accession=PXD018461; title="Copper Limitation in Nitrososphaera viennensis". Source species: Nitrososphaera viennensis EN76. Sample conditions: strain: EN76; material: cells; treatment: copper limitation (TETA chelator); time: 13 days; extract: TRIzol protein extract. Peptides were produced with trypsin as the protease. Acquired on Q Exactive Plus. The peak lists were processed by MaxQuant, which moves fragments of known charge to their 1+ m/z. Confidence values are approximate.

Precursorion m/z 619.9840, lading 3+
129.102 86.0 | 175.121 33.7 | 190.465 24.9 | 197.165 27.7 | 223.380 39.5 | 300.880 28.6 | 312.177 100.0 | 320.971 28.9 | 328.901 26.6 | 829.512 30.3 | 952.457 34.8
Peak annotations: y_1 +R (175.12) | y_2 +H (312.18) | y_8 (952.46)
Best hit: KLTEYDRHFLAGDHR
Probability correct: 0.60
Other contenders: none close
Measured neutral mass: 1856.930 Da